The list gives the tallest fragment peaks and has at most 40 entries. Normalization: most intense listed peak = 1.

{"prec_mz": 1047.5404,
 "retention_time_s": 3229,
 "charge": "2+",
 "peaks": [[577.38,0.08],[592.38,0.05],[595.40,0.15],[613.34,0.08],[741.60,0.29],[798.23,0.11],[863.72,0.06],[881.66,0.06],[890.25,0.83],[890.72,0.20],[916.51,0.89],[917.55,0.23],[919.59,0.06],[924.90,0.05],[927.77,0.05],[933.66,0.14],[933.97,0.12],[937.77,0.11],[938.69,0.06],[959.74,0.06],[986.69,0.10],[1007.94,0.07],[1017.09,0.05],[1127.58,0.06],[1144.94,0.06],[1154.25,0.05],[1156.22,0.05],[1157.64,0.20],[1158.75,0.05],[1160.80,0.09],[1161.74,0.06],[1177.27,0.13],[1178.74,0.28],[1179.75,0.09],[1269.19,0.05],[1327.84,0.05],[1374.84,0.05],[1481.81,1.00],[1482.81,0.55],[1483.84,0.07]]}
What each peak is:
592.38	y5
595.40	b6-H2O
613.34	b6
741.60	y14++
798.23	y15++
890.25	y17++
916.51	y8
917.55	y8 isotope
919.59	b10-H2O
933.66	y18++
1157.64	y10
1158.75	y10 isotope
1160.80	b12-H2O
1178.74	b12
1179.75	b12 isotope
1327.84	y12
1374.84	b14
1481.81	y14
1482.81	y14 isotope
Sequences that fit: {"DLSPSLPGGILQPVQEDNSK": "strong, 90%"}
Chemical formula: C90H148N24O33; Theoretical neutral mass: 2093.0641 Da; Precursor error: +1.0 ppm; Matched intensity: 76%; Bond coverage: 9 of 19; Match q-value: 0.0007; Protein match: Transcription factor Atoh1 (Atoh1, P48985); Location: 307-326; Protein's organism: Mus musculus; Neutral mass: 2093.066 Da

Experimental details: The sample under study is from Mus musculus. Recorded for this sample: material: SHH medulloblastoma tumor; health: SHH medulloblastoma; extract: Flag/HA tandem affinity purification, on-bead trypsin digest. Proteins were subjected to digestion with trypsin. Mass spectrometer LTQ Orbitrap Velos, fragmentation CID. The fragment scans are low resolution (about ±0.5 m/z).